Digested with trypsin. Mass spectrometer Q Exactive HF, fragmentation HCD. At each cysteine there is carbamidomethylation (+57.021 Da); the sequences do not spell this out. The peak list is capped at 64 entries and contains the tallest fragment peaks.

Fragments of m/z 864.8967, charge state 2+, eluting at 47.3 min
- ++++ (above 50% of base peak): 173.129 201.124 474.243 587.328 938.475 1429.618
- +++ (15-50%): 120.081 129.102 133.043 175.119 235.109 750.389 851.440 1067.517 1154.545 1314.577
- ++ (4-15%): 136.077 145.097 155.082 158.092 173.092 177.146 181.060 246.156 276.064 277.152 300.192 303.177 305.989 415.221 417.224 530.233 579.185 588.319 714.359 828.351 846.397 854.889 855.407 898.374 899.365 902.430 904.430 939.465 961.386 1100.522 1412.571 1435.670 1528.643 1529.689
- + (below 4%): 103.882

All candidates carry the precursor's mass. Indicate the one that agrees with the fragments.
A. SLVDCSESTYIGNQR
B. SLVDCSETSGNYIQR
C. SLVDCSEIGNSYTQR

SLVDCSESTYIGNQR, labeled A. A count of matched b and y ions gives 15 for A, 12 for B and 11 for C.

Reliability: very high
Peak annotations: 133.04 immonium C(cam), 136.08 immonium Y, 158.09 y1-NH3, 173.13 a2, 175.12 y1, 201.12 b2, 276.06 internal-DC, 300.19 b3, 303.18 y2, 415.22 b4, 417.22 y3, 474.24 y4, 587.33 y5, 750.39 y6, 851.44 y7, 938.48 y8, 961.39 b9-H2O, 1067.52 y9, 1154.55 y10, 1314.58 y11, 1412.57 y12-NH3, 1429.62 y12